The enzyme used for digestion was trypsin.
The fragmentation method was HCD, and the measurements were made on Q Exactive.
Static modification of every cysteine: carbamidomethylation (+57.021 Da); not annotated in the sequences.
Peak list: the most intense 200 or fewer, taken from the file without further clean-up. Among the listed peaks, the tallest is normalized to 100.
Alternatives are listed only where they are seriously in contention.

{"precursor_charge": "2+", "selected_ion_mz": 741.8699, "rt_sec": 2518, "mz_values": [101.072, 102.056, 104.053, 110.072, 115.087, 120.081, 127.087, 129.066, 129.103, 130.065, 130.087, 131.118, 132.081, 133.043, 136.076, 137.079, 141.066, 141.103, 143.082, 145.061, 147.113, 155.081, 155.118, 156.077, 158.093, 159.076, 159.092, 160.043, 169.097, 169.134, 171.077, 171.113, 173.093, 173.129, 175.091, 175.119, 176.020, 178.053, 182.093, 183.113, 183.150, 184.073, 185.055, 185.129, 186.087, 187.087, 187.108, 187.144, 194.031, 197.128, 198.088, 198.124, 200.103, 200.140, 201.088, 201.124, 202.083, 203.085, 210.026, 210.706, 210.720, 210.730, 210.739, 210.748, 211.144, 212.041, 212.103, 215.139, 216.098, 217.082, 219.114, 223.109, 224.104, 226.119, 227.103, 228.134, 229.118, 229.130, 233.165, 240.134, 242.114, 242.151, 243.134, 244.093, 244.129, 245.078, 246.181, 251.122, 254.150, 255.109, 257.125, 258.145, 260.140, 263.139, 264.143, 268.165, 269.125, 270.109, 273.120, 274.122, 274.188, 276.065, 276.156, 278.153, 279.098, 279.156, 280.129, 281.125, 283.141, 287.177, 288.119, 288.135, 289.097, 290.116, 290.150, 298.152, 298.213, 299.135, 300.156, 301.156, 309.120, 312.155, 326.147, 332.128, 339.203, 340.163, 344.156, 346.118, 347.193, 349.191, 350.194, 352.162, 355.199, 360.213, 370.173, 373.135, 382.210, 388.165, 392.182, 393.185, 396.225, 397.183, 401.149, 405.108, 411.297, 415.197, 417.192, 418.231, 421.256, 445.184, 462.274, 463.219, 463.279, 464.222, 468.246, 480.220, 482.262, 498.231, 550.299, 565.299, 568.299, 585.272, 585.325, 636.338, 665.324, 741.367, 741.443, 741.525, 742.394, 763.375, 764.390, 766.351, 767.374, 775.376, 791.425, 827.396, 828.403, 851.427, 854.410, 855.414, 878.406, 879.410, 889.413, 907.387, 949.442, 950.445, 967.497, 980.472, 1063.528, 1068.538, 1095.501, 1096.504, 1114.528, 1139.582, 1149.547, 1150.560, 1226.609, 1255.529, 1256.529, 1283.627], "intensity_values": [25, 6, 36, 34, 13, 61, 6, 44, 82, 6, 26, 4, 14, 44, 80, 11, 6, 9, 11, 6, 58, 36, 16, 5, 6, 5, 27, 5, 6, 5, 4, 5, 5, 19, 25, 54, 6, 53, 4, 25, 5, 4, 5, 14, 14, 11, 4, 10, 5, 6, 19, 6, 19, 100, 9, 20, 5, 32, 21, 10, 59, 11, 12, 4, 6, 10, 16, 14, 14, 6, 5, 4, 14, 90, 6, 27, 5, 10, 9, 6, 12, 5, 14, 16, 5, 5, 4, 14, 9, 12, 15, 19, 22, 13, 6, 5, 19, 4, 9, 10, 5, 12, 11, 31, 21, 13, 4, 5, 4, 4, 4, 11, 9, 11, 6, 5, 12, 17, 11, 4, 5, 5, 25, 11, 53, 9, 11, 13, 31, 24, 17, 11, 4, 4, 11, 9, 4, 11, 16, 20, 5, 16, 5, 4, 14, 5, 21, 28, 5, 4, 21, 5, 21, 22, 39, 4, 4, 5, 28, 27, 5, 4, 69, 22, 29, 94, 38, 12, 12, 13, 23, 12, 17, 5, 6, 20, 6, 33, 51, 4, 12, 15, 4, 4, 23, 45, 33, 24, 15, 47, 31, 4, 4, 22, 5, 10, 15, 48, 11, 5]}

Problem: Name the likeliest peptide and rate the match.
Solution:
* AGAGSATLSMAFAAEK (prob. 99%)

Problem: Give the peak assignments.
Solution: 101.072 (a(2)) | 102.056 (immonium E) | 104.053 (immonium M) | 120.081 (immonium F) | 129.066 (b(2)) | 129.103 (y(1)-H2O) | 130.087 (y(1)-NH3) | 147.113 (y(1)) | 182.093 (b(3)-H2O) | 186.087 (int. GAG) | 198.088 (int. AGS-H2O) | 200.103 (b(3)) | 216.098 (int. AGS) | 229.130 (a(4)) | 257.125 (b(4)) | 258.145 (y(2)-H2O) | 273.120 (int. GAGS) | 276.156 (y(2)) | 290.116 (int. SMA) | 290.150 (int. AFA) | 326.147 (b(5)-H2O) | 344.156 (b(5)) | 347.193 (y(3)) | 397.183 (b(6)-H2O) | 415.197 (b(6)) | 418.231 (y(4)) | 498.231 (b(7)-H2O) | 565.299 (y(5)) | 636.338 (y(6)) | 767.374 (y(7)) | 854.410 (y(8)) | 855.414 (y(8)+i) | 967.497 (y(9)) | 1068.538 (y(10)) | 1139.582 (y(11)) | 1226.609 (y(12)) | 1283.627 (y(13))
Apparently also in the isolation window: NLCDESVDEFVR (2+), giving 175.119 (y(1)) | 228.134 (b(2)) | 274.188 (y(2)) | 388.165 (b(3)) | 421.256 (y(3)) | 550.299 (y(4)) | 665.324 (y(5)) | 764.390 (y(6)) | 851.427 (y(7)) | 980.472 (y(8)) | 1095.501 (y(9)) | 1255.529 (y(10))